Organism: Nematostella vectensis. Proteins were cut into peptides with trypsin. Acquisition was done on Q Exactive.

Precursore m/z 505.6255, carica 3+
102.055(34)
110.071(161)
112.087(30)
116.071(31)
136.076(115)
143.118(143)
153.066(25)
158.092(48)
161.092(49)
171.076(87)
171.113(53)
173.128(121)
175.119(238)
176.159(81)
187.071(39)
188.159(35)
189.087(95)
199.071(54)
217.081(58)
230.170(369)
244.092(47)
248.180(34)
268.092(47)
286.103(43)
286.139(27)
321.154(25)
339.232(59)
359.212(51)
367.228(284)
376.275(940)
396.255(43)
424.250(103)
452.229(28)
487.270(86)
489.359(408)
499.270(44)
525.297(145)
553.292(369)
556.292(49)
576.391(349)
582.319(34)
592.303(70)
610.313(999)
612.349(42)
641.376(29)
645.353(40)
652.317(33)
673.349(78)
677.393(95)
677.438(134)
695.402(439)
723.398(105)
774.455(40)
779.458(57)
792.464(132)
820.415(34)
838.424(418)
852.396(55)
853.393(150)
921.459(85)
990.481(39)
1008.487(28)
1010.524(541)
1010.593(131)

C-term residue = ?
Lysine, written K.

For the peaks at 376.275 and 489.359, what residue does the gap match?
The residue matching the gap of 113.084 is leucine or isoleucine (L/I), residue mass 113.084.

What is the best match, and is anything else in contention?
(+229.16)-HGEGIDTSIK(+229.16)
Confidence: near certain, 99%

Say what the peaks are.
y1 376.275, y2 489.359, y3 576.391, y4 677.438, y5 792.464, b1 367.228, b2 424.250, b3 553.292, b4 610.313, b5 723.398, b6 838.424, y5-H2O 774.455, b4-H2O 592.303, b6-H2O 820.415, b7-H2O 921.459, b8-H2O 1008.487, a1 339.232, a2 396.255, a3 525.297, a4 582.319, a5 695.402, int GI-CO 143.118, int TS-CO 161.092, int TS-H2O 171.076, int GI 171.113, int GE 187.071, int TS 189.087, int DT-H2O 199.071, int DT 217.081, int GEG 244.092, int GID 286.139, imm. E 102.055, imm. H 110.071, cleaved tag 230.170

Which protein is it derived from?
HTH cro/C1-type domain-containing protein (NEMVEDRAFT_v1g191780, A7SNR0), residues 34 to 43.

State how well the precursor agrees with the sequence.
Referenced to the computed m/z of 505.6241, the error is +2.7 ppm.

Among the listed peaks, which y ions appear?
y1, y2, y3, y4 and y5.

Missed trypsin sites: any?
None.